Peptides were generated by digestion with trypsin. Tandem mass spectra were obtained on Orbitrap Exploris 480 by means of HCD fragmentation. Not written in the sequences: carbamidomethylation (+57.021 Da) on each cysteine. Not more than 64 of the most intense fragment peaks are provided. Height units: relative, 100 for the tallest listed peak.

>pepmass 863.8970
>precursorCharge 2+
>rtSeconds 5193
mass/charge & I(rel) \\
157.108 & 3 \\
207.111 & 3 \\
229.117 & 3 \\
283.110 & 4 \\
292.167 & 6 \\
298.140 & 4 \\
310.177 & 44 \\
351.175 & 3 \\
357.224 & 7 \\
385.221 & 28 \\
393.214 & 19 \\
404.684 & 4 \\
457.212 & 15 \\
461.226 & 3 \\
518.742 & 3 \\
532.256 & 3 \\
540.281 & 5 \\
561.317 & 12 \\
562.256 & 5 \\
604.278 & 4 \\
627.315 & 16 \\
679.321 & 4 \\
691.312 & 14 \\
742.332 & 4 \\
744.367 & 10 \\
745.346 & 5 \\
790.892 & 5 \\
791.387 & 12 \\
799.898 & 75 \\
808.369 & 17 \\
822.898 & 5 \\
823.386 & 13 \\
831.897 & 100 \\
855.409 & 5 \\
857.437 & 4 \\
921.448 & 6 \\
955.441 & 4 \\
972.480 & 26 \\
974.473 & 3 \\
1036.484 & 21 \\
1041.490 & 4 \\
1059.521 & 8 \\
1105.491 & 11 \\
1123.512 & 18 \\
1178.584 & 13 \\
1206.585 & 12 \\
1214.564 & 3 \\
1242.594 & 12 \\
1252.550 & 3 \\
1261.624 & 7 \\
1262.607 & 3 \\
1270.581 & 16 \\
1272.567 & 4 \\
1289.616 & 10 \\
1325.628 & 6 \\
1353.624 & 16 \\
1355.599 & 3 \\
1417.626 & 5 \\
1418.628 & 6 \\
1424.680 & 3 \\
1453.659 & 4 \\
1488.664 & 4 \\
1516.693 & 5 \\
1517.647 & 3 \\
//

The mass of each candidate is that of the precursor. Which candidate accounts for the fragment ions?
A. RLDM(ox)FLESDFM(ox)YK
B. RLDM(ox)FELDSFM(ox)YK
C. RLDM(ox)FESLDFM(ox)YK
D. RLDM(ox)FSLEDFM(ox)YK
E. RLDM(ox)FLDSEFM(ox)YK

RLDM(ox)FELDSFM(ox)YK, labeled B. Matched b and y ion counts: 12 for A, 17 for B, 12 for C, 10 for D and 10 for E.

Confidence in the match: firm
Peak assignments:
292.167  y2-H2O
310.177  y2
357.224  a3
385.221  b3
393.214  y3-CH4SO
404.684  b6²⁺
457.212  y3
461.226  b7²⁺
518.742  b8²⁺
532.256  b4
540.281  y4-CH4SO
562.256  b9²⁺
604.278  y4
627.315  y5-CH4SO
679.321  b5
691.312  y5
744.367  b6-CH4SO
808.369  b6
831.897  precursor-CH4SO²⁺
921.448  b7
972.480  b8-CH4SO
1036.484  b8
1105.491  b9-H2O
1123.512  b9
1206.585  b10-CH4SO
1252.550  b10-H2O
1270.581  b10
1353.624  b11-CH4SO
1417.626  b11
1418.628  b11+i